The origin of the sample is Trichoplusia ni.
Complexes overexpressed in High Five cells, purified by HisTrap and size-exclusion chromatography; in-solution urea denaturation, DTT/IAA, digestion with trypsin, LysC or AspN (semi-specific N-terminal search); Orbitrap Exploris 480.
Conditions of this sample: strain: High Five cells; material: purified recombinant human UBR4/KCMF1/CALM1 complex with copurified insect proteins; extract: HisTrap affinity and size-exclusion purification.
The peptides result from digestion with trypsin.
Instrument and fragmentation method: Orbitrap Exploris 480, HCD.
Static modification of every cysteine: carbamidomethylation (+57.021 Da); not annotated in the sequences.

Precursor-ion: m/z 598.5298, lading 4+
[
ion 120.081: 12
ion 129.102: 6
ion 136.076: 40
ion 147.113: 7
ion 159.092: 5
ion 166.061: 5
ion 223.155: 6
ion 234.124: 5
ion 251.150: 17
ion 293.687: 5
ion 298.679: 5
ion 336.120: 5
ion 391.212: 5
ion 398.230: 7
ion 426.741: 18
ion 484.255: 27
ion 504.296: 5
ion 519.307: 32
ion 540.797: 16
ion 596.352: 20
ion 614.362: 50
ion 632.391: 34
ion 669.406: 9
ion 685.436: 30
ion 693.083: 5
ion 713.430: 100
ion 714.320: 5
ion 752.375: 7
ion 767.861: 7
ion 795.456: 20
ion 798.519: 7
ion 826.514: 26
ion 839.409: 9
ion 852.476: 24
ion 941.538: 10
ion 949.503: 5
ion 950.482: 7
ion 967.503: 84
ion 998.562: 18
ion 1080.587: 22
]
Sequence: LHPM(ox)SQFSAAVTALNSESTFAK plus a calcium ion in place of two protons (+37.947 Da), site not determined [long shot, 30%]
Explained peaks: 251.150 -> b(2)+; 120.081 -> immonium F; 147.113 -> y(1)+; 767.861 -> y(15)++; 129.102 -> y(1)-H2O+; 223.155 -> a(2)+